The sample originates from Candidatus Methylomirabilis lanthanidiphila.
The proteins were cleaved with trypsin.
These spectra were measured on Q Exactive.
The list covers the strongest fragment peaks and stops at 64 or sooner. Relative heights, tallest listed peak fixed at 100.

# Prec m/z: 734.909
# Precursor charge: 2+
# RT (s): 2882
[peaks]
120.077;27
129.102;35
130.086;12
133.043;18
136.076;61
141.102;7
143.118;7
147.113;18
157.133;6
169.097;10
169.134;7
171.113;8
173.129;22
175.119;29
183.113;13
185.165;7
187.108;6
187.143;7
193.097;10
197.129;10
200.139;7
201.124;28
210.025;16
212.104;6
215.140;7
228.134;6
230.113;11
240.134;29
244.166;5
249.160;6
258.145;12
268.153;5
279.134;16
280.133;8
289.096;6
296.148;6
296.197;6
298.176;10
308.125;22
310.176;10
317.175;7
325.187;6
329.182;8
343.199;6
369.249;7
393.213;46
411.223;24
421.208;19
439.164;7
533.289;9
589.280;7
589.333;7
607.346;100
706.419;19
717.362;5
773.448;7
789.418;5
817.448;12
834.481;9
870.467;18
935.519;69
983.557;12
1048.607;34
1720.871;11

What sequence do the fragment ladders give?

Precursor: m/z 734.909; charge: 2+; neutral mass: 1467.803 Da.

From a start of water plus a proton (19.018), the y ions read from the C-terminal end:
y1 147.113: +128.095 = K
y2 310.176: +163.063 = Y
y3 411.223: +101.047 = T
y5 607.346: +196.123 = a mass that would fit P + V
y6 706.419: +99.073 = V
y7 834.481: +128.062 = Q
y8 935.519: +101.038 = T
y9 1048.607: +113.088 = L/I
End of the y ladder to MH+: 420.20 = a gap (residues unknown)

For the b series, read from the N-terminus and start from a proton (1.007):
b2 201.124: +200.117 = a mass that would fit L/I + S, or T + V
b3 258.145: +57.021 = G
b4 421.208: +163.063 = Y

From these steps alone: (200.117 Da)GYLTQV(196.123 Da)TYK. Each L may be isoleucine.

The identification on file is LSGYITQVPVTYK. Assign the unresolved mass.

- LS: calculated 200.116, observed 200.117
- PV: calculated 196.121, observed 196.123
Peptide mass: 1467.797 Da (calculated).

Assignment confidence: 99%
Matched peaks:
* 607.346 = y5
* 935.519 = y8
* 136.076 = immonium Y
* 393.213 = y3-H2O
* 129.102 = y1-H2O
* 1048.607 = y9
* 240.134 = b3-H2O
* 201.124 = b2
* 411.223 = y3
* 173.129 = a2
* 308.125 = internal SGY
* 706.419 = y6
* 421.208 = b4
* 147.113 = y1
* 183.113 = b2-H2O
* 817.448 = y7-NH3
* 258.145 = b3
* 130.086 = y1-NH3
* 230.113 = internal TQ
* 310.176 = y2
* 298.176 = internal PVT
* 197.129 = internal VP
* 834.481 = y7
* 329.182 = internal TQV
* 187.143 = internal IT-CO
* 200.139 = internal QV-CO
* 215.140 = internal IT
* 169.134 = internal VP-CO
* 589.333 = y5-H2O
* 296.197 = internal VPV
* 228.134 = internal QV
* 325.187 = internal QVP
* 343.199 = internal ITQ
* 212.104 = internal TQ-H2O